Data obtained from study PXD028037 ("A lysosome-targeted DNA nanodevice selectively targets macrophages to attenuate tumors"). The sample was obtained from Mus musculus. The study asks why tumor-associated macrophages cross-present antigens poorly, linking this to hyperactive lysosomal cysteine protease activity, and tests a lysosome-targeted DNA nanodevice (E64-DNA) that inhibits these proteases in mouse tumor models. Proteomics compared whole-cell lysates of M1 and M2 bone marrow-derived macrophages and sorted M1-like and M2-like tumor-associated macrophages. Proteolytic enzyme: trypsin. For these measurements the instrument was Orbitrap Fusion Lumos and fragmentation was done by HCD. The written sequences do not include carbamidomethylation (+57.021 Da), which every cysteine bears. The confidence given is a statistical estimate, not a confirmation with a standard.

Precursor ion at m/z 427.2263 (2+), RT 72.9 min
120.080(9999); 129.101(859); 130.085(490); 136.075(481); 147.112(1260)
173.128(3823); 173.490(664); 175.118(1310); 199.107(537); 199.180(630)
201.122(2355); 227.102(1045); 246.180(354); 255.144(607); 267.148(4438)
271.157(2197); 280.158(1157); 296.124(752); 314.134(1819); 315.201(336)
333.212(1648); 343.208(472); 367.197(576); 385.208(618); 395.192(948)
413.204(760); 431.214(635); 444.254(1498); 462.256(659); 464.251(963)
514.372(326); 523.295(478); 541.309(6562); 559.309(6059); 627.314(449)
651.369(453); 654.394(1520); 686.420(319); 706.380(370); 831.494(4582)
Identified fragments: 147.112 -> y1 +K, 246.180 -> y2 +V, 333.212 -> y3 +S, 462.256 -> y4 +E, 559.309 -> y5 +P, 280.158 -> y5(2+), 706.380 -> y6 +F, 129.101 -> y1-18, 130.085 -> y1-17, 315.201 -> y3-18, 267.148 -> a2, 199.107 -> PE-28 internal, 227.102 -> PE internal, 296.124 -> PES-18 internal, 314.134 -> PES internal, 413.204 -> PESV internal, 120.080 -> immonium F
Interpretation: FFPESVK
Est. probability: 0.99
Modifications: none
Molecular formula: C42H60N8O11
Monoisotopic mass: 852.4382 Da
Mass error: -0.1 ppm
Share of listed intensity explained: 50%
Bonds covered: 6 of 6
Observed mass: 852.438 Da
Order taken from the database: none